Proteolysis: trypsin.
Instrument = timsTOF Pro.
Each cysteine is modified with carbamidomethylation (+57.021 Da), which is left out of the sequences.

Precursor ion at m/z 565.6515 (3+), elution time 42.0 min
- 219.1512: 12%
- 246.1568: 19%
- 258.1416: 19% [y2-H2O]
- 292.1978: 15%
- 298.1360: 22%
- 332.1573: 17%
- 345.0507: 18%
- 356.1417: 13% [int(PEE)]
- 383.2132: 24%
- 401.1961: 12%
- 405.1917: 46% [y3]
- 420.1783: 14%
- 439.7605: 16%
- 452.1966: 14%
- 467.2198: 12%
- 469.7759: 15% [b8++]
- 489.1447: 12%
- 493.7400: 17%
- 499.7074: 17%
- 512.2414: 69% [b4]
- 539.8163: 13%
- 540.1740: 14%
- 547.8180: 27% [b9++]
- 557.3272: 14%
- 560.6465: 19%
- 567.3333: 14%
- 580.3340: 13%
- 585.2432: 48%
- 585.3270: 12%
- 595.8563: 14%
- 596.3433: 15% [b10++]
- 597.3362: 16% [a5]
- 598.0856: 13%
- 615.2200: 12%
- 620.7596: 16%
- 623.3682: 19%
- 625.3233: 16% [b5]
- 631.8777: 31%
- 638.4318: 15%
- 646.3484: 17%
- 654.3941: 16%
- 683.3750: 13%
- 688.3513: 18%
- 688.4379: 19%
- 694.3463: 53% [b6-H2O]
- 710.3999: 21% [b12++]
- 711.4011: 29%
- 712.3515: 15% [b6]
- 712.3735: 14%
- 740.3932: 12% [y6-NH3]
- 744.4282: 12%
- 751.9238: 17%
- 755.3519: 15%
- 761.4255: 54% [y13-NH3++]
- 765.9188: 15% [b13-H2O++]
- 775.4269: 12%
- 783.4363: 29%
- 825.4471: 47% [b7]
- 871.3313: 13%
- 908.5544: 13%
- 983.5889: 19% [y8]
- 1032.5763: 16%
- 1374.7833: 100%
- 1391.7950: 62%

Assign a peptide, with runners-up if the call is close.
{"RPEELSLLRPVEEK": "99%"}

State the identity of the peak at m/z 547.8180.
Ion: b9++. m/z: 547.8180. Corresponds to the first 9 residues (RPEELSLLR), charge 2+.

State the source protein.
FERM domain containing kindlin 3b (A0A8K9VFU9, Oncorhynchus mykiss), residues 132 to 145; number of other genes with the same peptide: 8.

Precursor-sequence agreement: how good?
The m/z should be 565.6527 in theory, so the error is -2.1 ppm.

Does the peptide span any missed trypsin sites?
The peptide contains none.